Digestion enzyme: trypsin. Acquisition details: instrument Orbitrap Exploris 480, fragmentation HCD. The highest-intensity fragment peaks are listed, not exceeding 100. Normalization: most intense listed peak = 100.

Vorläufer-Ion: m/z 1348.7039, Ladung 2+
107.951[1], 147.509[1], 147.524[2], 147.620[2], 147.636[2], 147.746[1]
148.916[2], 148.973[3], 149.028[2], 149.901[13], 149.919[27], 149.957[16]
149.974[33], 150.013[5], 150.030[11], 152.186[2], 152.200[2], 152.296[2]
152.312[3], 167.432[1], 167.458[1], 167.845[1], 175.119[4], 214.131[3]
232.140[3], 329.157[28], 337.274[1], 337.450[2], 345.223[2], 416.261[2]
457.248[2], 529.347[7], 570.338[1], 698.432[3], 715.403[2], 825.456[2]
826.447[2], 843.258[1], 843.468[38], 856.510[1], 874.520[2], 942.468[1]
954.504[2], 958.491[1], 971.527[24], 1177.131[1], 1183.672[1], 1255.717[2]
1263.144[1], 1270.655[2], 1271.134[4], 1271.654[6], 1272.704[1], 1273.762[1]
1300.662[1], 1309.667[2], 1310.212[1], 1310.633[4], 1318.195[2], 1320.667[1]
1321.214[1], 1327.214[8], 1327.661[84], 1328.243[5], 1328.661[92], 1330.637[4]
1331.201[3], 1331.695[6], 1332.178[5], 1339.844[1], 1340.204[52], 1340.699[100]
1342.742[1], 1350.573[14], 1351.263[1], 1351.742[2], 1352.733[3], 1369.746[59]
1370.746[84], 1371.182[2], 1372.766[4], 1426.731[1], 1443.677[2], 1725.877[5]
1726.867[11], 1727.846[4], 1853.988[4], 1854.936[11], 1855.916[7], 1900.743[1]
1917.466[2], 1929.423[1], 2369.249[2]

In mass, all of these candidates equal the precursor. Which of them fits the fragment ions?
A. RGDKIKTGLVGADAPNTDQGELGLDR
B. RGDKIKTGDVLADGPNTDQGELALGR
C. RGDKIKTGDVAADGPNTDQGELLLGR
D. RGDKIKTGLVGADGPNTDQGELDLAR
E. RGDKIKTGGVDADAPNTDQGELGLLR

B, which is RGDKIKTGDVLADGPNTDQGELALGR. In terms of matched b and y ions, the counts are 9 for A, 20 for B, 12 for C, 10 for D and 8 for E.

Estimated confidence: 99%
Matched peaks: 175.119 y1, 232.140 y2, 345.223 y3, 416.261 y4, 529.347 y5, 715.403 y7, 843.468 y8, 958.491 y9, 1270.655 y12, 1327.661 y13, 1725.877 y17, 214.131 b2, 329.157 b3, 457.248 b4, 570.338 b5, 698.432 b6, 856.510 b8, 971.527 b9, 1183.672 b11, 1369.746 b13, 825.456 y8-H2O, 826.447 y8-NH3, 1309.667 y13-H2O, 1310.633 y13-NH3, 954.504 b9-NH3, 1351.742 b13-H2O, 1352.733 b13-NH3, 1340.204 precursor-NH3²⁺, 1328.661 y13 isotope, 1340.699 precursor-NH3²⁺ isotope, 1370.746 b13 isotope